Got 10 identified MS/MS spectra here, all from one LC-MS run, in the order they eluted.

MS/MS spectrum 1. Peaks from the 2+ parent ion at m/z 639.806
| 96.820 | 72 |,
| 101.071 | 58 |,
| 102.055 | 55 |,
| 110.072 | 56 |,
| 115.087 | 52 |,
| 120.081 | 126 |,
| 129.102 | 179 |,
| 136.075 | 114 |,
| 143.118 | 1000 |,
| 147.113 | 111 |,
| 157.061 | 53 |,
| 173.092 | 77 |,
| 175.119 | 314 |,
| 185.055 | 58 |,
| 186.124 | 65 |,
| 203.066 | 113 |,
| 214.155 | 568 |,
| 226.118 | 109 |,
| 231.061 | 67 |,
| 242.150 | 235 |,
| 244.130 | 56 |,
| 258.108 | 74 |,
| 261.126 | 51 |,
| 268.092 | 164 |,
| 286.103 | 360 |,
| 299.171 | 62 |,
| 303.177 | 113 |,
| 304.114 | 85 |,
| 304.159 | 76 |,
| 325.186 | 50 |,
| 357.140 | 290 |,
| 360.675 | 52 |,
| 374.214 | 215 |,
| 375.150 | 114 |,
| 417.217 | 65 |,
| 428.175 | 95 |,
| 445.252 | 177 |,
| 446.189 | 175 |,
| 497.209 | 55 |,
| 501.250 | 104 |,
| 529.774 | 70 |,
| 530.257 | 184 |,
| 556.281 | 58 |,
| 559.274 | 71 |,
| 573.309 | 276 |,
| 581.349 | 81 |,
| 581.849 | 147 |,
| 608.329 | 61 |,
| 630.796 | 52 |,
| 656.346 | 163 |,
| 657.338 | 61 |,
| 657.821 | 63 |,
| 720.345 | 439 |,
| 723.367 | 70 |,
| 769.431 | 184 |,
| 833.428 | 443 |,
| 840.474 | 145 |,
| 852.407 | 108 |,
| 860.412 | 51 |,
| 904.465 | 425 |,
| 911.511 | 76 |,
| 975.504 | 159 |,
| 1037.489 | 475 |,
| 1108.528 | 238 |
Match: DSTAALM[Oxidation]QAAQR (99%)
Modifications: oxidation on M7
Monoisotopic mass: 1277.6034 Da
Fragment ions: 101.071 (immonium Q) | 173.092 (internal-TA) | 175.119 (y1) | 185.055 (b2-18) | 203.066 (b2) | 226.118 (internal-TAA-18) | 244.130 (internal-TAA) | 261.126 (internal-LM[Oxidation]) | 286.103 (b3-18) | 303.177 (y2) | 304.114 (b3) | 357.140 (b4-18) | 360.675 (y6^2+) | 374.214 (y3) | 375.150 (b4) | 417.217 (y7^2+) | 428.175 (b5-18) | 445.252 (y4) | 446.189 (b5) | 529.774 (y10-18^2+) | 556.281 (y5-17) | 559.274 (b6) | 573.309 (y5) | 656.346 (y6-64) | 720.345 (y6) | 769.431 (y7-64) | 833.428 (y7) | 904.465 (y8) | 975.504 (y9)

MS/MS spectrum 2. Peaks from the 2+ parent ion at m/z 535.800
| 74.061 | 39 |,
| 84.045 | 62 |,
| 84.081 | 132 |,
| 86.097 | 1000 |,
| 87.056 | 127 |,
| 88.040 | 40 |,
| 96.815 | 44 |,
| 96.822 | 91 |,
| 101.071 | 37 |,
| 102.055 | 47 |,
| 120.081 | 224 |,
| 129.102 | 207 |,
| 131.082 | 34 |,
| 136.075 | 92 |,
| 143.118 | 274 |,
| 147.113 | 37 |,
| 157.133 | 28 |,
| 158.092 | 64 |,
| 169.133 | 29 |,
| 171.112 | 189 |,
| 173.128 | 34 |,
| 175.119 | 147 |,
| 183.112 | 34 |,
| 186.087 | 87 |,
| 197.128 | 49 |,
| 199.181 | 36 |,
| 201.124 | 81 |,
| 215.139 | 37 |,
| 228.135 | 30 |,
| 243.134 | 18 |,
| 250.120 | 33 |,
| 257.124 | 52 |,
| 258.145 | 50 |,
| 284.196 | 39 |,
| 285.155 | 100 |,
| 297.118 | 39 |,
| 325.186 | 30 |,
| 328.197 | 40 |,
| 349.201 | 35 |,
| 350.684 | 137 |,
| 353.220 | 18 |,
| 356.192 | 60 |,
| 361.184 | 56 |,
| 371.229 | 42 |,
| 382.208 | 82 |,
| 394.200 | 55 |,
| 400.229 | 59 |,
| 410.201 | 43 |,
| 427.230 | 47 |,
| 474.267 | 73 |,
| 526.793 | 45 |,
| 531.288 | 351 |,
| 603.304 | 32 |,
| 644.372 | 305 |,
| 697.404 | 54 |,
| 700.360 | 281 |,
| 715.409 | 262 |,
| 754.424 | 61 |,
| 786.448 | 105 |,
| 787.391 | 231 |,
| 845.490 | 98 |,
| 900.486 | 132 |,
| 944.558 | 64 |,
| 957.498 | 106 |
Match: GLNAALGLGER (99%)
Modifications: none
Monoisotopic mass: 1069.5880 Da
Fragment ions: 84.045 (immonium E-18) | 86.097 (immonium L/I) | 87.056 (immonium N) | 102.055 (immonium E) | 143.118 (a2) | 158.092 (y1-17) | 171.112 (b2) | 175.119 (y1) | 186.087 (internal-NA) | 228.135 (internal-LN) | 257.124 (internal-NAA) | 284.196 (internal-LGL) | 285.155 (b3) | 328.197 (a4) | 349.201 (y7-18^2+) | 356.192 (b4) | 361.184 (y3) | 410.201 (b5-17) | 427.230 (b5) | 474.267 (y4) | 526.793 (precursor-18^2+) | 531.288 (y5) | 644.372 (y6) | 697.404 (y7-18) | 715.409 (y7) | 786.448 (y8) | 900.486 (y9)

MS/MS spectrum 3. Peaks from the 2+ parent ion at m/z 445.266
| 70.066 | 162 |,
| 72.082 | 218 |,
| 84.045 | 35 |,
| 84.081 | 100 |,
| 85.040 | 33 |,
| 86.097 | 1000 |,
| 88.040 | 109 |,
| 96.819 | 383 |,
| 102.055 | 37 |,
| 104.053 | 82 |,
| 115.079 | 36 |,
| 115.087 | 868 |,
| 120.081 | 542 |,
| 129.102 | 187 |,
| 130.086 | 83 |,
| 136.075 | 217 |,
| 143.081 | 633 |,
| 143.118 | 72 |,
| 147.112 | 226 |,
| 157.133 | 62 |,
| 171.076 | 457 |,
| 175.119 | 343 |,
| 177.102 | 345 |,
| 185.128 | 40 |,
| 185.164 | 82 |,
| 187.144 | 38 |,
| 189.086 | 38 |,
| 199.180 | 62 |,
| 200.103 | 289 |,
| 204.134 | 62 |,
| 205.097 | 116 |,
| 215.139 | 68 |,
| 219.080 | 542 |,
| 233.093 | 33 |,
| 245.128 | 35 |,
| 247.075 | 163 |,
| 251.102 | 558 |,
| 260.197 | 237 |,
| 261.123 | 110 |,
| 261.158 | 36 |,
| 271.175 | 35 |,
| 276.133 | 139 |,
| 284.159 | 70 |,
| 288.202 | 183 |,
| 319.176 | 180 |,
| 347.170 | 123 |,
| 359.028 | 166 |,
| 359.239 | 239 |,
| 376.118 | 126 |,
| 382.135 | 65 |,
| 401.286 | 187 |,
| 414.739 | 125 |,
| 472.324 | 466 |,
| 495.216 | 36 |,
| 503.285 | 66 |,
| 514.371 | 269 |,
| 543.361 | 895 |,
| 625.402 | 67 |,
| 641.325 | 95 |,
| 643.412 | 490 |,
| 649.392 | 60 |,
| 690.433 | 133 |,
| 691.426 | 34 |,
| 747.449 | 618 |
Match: AAGFALALR (99%)
Modifications: none
Monoisotopic mass: 888.5181 Da
Fragment ions: 86.097 (immonium L/I) | 115.087 (a2) | 120.081 (immonium F) | 143.081 (b2) | 157.133 (internal-AL-28) | 175.119 (y1) | 177.102 (internal-GF-28) | 185.128 (internal-AL) | 200.103 (b3) | 205.097 (internal-GF) | 271.175 (y2-17) | 276.133 (internal-AGF) | 288.202 (y2) | 319.176 (a4) | 347.170 (b4) | 359.239 (y3) | 472.324 (y4) | 543.361 (y5) | 690.433 (y6) | 747.449 (y7)
Looks chimeric with: DMEIILR (2+), giving 247.075 (b2) | 376.118 (b3) | 401.286 (y3) | 514.371 (y4) | 643.412 (y5)

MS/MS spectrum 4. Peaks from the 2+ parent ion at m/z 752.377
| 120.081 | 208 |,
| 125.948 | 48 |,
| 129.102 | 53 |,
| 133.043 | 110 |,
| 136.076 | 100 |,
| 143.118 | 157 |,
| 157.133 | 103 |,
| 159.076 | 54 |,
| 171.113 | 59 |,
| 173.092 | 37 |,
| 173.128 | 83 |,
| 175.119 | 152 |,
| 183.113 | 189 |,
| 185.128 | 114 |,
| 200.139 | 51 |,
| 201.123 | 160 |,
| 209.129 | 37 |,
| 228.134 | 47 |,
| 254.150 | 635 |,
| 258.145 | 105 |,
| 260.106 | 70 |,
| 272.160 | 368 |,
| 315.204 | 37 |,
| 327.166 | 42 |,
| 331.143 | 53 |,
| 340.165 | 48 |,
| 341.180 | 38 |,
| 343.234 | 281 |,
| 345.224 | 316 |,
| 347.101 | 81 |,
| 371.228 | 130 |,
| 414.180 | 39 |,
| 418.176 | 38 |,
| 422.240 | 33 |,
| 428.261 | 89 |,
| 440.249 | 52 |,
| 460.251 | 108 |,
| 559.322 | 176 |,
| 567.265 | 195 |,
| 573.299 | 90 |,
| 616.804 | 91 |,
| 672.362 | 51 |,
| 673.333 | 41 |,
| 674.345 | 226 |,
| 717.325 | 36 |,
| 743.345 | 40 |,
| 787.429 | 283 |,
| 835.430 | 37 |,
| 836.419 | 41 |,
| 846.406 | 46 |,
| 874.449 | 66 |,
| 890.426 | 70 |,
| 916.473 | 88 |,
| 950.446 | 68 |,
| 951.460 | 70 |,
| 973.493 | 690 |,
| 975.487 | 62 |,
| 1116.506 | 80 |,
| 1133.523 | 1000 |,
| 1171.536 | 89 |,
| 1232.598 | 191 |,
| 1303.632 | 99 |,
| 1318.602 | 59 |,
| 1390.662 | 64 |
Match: ISAVC[Carbamidomethyl]GELDVDGLR (99%)
Modifications: carbamidomethylation on C5
Monoisotopic mass: 1502.7399 Da
Fragment ions: 133.043 (immonium C(cam)) | 143.118 (internal-AV-28) | 159.076 (internal-SA) | 171.113 (internal-AV) | 173.128 (a2) | 175.119 (y1) | 183.113 (b2-18) | 201.123 (b2) | 254.150 (b3-18) | 258.145 (internal-SAV) | 260.106 (internal-VC[Carbamidomethyl]) | 272.160 (b3) | 331.143 (internal-AVC[Carbamidomethyl]) | 343.234 (a4) | 345.224 (y3) | 347.101 (internal-C[Carbamidomethyl]GE) | 371.228 (b4) | 418.176 (internal-SAVC[Carbamidomethyl]) | 460.251 (y4) | 559.322 (y5) | 567.265 (y10^2+) | 616.804 (y11^2+) | 674.345 (y6) | 717.325 (b7) | 787.429 (y7) | 916.473 (y8) | 973.493 (y9) | 1116.506 (y10-17) | 1133.523 (y10) | 1232.598 (y11) | 1303.632 (y12) | 1390.662 (y13)

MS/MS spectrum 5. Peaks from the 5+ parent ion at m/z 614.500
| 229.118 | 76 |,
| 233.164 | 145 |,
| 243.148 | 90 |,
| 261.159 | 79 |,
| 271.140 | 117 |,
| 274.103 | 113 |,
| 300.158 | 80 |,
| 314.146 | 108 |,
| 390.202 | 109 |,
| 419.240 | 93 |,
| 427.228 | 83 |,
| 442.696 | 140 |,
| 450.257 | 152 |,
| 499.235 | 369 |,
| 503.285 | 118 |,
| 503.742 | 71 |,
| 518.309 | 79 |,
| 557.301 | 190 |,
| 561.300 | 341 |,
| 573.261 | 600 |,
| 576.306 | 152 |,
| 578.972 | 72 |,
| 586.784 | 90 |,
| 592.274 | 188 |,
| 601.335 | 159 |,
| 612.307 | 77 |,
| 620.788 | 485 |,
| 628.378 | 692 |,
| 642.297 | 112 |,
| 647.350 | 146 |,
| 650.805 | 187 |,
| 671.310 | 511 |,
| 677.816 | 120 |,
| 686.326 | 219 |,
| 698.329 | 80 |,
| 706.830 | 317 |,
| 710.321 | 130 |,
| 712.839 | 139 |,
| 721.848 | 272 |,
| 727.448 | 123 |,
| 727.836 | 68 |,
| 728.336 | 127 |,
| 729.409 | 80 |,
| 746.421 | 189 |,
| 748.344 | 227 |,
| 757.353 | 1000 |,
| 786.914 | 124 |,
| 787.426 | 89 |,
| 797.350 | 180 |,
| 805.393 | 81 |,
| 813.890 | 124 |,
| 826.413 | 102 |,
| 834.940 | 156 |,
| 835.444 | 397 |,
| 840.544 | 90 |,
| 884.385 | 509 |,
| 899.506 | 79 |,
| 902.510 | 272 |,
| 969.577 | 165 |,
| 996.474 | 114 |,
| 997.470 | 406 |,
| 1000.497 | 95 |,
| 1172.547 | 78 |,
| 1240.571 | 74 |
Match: AAGAGGGTTAKDELGNAITATGWLSSHPEGDR (90%)
Modifications: none
Monoisotopic mass: 3067.4595 Da
Fragment ions: 271.140 (b4) | 442.696 (y8^2+) | 499.235 (y9^2+) | 573.261 (y5) | 592.274 (y10^2+) | 620.788 (y11^2+) | 671.310 (y12^2+) | 677.816 (b16-17^2+) | 686.326 (b16^2+) | 706.830 (y13^2+) | 710.321 (y6) | 712.839 (b17-18^2+) | 721.848 (b17^2+) | 748.344 (y14-18^2+) | 757.353 (y14^2+) | 797.350 (y7) | 813.890 (y15^2+) | 884.385 (y8) | 997.470 (y9) | 1240.571 (y11)

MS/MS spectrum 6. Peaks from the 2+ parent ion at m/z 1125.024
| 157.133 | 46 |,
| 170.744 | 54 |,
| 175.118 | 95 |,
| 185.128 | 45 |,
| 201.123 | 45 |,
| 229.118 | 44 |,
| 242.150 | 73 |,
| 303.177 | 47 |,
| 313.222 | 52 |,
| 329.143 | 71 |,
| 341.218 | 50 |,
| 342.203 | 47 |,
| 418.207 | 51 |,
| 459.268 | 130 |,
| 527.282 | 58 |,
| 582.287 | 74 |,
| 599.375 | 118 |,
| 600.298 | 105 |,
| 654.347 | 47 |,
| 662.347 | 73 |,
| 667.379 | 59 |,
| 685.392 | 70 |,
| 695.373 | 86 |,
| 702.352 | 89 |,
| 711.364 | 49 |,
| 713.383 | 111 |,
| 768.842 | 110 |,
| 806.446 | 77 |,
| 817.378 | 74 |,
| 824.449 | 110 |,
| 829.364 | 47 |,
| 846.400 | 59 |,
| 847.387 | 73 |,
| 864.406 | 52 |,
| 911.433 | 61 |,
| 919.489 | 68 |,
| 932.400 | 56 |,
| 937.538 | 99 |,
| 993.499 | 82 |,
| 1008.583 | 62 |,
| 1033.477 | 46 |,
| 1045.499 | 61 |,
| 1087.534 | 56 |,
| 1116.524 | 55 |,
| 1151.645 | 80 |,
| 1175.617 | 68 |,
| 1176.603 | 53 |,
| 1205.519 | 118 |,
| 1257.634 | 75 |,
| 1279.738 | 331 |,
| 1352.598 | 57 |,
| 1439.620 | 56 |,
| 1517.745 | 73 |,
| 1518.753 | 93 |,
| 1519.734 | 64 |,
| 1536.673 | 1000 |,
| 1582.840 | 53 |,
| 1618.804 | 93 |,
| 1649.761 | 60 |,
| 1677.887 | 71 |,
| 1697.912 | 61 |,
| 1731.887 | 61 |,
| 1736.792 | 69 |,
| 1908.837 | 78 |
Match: AIGVGDSLPSFC[Carbamidomethyl]LDDQDGVQR (99%)
Modifications: carbamidomethylation on C12
Monoisotopic mass: 2248.0430 Da
Fragment ions: 157.133 (a2) | 175.118 (y1) | 185.128 (b2) | 201.123 (internal-SL) | 229.118 (internal-LD) | 242.150 (b3) | 303.177 (y2) | 313.222 (a4) | 329.143 (internal-GVGD) | 341.218 (b4) | 459.268 (y4) | 582.287 (b7-18) | 600.298 (b7) | 685.392 (a8) | 695.373 (b8-18) | 702.352 (y6) | 713.383 (b8) | 768.842 (y13^2+) | 817.378 (y7) | 932.400 (y8) | 1045.499 (y9) | 1116.524 (precursor-17^2+) | 1205.519 (y10) | 1352.598 (y11) | 1439.620 (y12) | 1536.673 (y13) | 1649.761 (y14) | 1736.792 (y15) | 1908.837 (y17)

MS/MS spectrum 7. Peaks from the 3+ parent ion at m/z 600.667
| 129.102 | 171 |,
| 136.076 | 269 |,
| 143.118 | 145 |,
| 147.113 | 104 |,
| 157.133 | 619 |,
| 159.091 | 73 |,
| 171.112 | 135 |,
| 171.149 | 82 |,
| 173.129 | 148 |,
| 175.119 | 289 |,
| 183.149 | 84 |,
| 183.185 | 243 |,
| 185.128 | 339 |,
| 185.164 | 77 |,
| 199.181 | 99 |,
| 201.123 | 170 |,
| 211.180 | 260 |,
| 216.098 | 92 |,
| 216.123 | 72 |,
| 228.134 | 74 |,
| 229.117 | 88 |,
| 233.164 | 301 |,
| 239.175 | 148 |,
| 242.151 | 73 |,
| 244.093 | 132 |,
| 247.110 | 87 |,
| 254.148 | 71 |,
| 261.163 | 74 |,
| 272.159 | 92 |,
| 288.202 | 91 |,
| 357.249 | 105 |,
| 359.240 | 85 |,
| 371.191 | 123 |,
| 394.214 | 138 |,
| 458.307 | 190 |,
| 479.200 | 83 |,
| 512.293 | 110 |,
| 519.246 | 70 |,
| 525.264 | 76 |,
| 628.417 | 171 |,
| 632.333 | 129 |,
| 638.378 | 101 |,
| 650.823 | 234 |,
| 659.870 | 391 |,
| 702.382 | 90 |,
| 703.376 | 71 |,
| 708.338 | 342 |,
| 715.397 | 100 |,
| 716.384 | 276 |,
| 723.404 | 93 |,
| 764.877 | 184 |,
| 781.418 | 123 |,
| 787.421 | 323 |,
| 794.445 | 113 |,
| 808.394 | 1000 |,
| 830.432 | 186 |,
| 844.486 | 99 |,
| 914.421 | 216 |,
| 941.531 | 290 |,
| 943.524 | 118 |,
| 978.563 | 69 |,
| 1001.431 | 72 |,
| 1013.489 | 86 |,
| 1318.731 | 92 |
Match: ALADPGPPPLDGAGLVALR (90%)
Modifications: none
Monoisotopic mass: 1798.9941 Da
Fragment ions: 157.133 (a2) | 175.119 (y1) | 185.128 (b2) | 288.202 (y2) | 359.240 (y3) | 371.191 (b4) | 458.307 (y4) | 525.264 (b6) | 628.417 (y6) | 638.378 (y13^2+)

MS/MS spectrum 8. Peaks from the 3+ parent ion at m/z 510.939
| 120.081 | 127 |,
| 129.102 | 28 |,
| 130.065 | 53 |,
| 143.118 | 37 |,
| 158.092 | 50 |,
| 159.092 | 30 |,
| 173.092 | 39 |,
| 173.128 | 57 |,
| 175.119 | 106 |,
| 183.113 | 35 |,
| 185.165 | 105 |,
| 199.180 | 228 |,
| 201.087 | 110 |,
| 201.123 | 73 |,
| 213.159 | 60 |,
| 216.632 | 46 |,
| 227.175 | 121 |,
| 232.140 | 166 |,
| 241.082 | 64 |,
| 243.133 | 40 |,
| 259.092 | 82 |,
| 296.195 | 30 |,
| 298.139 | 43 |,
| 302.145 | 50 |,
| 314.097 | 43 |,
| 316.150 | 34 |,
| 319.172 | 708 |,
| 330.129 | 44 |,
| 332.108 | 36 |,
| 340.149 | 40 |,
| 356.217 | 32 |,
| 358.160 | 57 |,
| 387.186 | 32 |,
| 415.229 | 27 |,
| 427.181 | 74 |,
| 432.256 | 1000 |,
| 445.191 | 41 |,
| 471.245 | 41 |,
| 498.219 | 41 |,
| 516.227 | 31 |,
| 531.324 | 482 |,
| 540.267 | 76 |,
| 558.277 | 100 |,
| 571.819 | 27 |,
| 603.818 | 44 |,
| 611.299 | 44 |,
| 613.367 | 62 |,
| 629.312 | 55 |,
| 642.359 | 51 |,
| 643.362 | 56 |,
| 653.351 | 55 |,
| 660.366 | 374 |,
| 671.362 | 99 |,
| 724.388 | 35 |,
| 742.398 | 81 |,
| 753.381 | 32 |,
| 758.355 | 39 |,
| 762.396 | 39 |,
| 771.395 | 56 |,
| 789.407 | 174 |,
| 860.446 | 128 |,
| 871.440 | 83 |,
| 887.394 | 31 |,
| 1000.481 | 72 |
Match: LLEDSLAEEVLSGR (99%)
Modifications: none
Monoisotopic mass: 1529.7937 Da
Fragment ions: 158.092 (y1-17) | 173.092 (internal-AE-28) | 173.128 (internal-SL-28) | 175.119 (y1) | 183.113 (internal-SL-18) | 185.165 (internal-VL-28) | 199.180 (a2) | 201.087 (internal-AE) | 201.123 (internal-SL) | 213.159 (internal-VL) | 216.632 (y4^2+) | 227.175 (b2) | 232.140 (y2) | 241.082 (internal-EE-18) | 243.133 (internal-LE) | 259.092 (internal-EE) | 298.139 (internal-DSL-18) | 302.145 (y3-17) | 314.097 (internal-EDS-18) | 316.150 (internal-DSL) | 319.172 (y3) | 330.129 (internal-AEE) | 332.108 (internal-EDS) | 340.149 (internal-LED-18) | 356.217 (b3) | 358.160 (internal-LED) | 387.186 (internal-DSLA) | 415.229 (y4-17) | 432.256 (y4) | 445.191 (internal-LEDS) | 471.245 (b4) | 531.324 (y5) | 540.267 (b5-18) | 558.277 (b5) | 642.359 (y6-18) | 643.362 (a6) | 653.351 (b6-18) | 660.366 (y6) | 671.362 (b6) | 724.388 (b7-18) | 742.398 (b7) | 771.395 (y7-18) | 789.407 (y7) | 860.446 (y8) | 871.440 (b8) | 1000.481 (b9)

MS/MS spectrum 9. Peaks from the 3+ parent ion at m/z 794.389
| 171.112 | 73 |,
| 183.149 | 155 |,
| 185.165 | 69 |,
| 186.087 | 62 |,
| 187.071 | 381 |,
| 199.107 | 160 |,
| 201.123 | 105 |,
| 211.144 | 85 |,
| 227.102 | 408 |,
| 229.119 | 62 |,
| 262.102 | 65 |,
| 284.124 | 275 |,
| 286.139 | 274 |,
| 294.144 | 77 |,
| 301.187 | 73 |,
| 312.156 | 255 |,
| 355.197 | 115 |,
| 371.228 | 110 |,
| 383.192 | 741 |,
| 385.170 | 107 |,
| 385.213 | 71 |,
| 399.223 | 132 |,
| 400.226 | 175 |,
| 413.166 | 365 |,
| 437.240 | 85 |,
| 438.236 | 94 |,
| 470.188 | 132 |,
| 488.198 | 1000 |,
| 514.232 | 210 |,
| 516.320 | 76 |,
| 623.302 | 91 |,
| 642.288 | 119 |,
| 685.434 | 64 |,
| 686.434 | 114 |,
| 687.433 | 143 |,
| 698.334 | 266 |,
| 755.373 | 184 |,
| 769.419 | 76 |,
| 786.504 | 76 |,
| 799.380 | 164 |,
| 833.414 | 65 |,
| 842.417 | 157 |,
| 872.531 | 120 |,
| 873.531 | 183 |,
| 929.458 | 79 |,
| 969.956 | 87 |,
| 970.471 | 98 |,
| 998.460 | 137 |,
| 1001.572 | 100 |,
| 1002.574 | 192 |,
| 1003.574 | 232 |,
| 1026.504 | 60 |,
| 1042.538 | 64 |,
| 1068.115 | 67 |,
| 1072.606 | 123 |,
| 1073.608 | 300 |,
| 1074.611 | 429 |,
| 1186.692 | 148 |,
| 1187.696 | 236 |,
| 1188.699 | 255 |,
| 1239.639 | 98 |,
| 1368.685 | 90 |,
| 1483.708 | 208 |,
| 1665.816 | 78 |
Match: [Gln->pyro-Glu]-QSLAMQLNEKLEDVTPLPEGEG (99%)
Modifications: cyclisation to pyroglutamate on the N-terminus
Monoisotopic mass: 2380.1468 Da
Fragment ions: 171.112 (internal-TP-28) | 183.149 (internal-PL-28) | 187.071 (y2-18) | 199.107 (internal-TP) | 201.123 (internal-SL) | 211.144 (internal-PL) | 227.102 (internal-PE) | 262.102 (y3) | 284.124 (internal-PEG) | 294.144 (b3-18) | 312.156 (b3) | 355.197 (a4) | 371.228 (internal-EKL) | 383.192 (b4) | 413.166 (internal-PEGE) | 437.240 (internal-PLPE) | 470.188 (y5-18) | 488.198 (y5) | 514.232 (b5) | 623.302 (internal-PLPEGE) | 642.288 (b6) | 698.334 (y7) | 755.373 (b7) | 799.380 (y8) | 833.414 (b15-18^2+) | 842.417 (b15^2+) | 970.471 (a9) | 998.460 (b9) | 1026.504 (y19-18^2+) | 1239.639 (b11) | 1368.685 (b12) | 1483.708 (b13) | 1665.816 (b15-18)

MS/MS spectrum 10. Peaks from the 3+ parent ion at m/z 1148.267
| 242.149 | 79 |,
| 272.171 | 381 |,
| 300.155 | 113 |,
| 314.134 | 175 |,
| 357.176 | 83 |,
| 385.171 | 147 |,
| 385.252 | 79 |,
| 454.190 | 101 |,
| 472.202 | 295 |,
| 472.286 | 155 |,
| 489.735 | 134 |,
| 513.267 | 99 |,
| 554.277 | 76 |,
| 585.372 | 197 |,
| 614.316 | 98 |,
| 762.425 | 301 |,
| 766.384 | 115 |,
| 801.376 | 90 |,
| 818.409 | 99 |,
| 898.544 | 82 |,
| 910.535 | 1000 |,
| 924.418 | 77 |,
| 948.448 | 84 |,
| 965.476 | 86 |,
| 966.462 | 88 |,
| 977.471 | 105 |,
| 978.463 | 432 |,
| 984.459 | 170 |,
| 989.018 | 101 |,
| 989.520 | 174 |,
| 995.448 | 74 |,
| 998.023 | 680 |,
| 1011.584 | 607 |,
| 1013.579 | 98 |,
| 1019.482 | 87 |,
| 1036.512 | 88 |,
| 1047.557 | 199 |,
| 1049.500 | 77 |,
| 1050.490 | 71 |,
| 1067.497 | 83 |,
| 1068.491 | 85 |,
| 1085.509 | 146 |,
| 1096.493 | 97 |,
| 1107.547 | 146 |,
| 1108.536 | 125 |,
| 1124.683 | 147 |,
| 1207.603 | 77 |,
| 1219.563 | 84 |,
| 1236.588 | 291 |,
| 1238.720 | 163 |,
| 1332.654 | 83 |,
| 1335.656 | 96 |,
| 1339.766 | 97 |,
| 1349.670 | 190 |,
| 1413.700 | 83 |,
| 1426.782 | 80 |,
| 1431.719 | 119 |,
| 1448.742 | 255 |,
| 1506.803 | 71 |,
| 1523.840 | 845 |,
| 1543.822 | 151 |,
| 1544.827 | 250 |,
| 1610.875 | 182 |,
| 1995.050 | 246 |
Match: LQALDNYFAAEIVPTDASPSTNLTPEVLSLPR (99%)
Modifications: none
Monoisotopic mass: 3441.7668 Da
Fragment ions: 242.149 (b2) | 272.171 (y2) | 300.155 (internal-ALD) | 314.134 (internal-PTD) | 385.171 (internal-PTDA) | 385.252 (y3) | 472.202 (internal-PTDAS) | 472.286 (y4) | 513.267 (internal-PSTNL) | 585.372 (y5) | 614.316 (internal-PSTNLT) | 762.425 (y14^2+) | 801.376 (b7-17) | 818.409 (b7) | 910.535 (y8) | 948.448 (b8-17) | 965.476 (b8) | 989.018 (y19-18^2+) | 989.520 (y19-17^2+) | 998.023 (y19^2+) | 1011.584 (y9) | 1019.482 (b9-17) | 1036.512 (b9) | 1047.557 (y20^2+) | 1107.547 (b10) | 1219.563 (b11-17) | 1236.588 (b11) | 1238.720 (y11) | 1332.654 (b12-17) | 1339.766 (y12) | 1349.670 (b12) | 1426.782 (y13) | 1431.719 (b13-17) | 1448.742 (b13) | 1506.803 (y14-17) | 1523.840 (y14) | 1610.875 (y15) | 1995.050 (y19)

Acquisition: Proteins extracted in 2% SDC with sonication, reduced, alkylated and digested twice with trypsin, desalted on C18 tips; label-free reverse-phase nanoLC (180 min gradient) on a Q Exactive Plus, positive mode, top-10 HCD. The proteins had been digested by trypsin. Fragmented using HCD.